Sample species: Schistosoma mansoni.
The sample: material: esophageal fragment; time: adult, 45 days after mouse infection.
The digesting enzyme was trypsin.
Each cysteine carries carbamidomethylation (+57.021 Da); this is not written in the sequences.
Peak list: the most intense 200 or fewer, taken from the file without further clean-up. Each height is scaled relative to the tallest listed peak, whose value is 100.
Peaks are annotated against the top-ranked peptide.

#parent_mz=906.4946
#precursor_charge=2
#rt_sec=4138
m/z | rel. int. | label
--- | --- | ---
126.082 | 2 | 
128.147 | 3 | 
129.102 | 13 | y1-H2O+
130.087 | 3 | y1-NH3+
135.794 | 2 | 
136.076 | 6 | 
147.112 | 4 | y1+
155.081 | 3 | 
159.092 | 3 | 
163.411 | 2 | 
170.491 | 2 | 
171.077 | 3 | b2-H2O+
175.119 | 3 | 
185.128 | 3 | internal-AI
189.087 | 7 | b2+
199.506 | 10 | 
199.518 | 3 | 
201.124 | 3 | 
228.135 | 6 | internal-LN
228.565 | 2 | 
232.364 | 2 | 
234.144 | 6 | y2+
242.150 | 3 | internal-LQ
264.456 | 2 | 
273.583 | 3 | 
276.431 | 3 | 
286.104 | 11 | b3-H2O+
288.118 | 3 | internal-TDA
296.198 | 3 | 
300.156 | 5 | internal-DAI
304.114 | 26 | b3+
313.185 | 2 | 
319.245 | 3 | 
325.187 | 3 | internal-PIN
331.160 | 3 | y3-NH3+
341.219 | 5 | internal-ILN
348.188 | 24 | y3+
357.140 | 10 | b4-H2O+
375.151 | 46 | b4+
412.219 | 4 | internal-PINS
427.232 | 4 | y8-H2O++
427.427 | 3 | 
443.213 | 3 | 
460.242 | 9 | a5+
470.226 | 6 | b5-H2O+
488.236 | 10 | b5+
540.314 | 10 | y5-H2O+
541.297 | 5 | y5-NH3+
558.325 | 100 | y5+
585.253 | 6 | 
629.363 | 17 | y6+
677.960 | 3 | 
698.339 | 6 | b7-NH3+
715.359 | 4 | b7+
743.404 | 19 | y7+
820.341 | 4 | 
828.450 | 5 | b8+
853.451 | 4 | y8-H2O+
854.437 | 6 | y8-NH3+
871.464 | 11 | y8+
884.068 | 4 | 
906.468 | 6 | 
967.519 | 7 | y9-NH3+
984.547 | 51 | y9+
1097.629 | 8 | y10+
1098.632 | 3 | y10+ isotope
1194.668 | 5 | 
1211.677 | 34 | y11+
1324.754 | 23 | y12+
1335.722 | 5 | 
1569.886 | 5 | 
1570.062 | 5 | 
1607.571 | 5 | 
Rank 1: STDAILNILQNAPINSK
P(correct): 0.99
Modifications: none
Mass error: -2.3 ppm
Protein match: Actin-related protein 2/3 complex subunit 5 (G4V6Z7)
Species: Schistosoma mansoni
Measured neutral mass: 1810.975 Da
Residues whose order the peaks leave open: S1-T2, P13-I14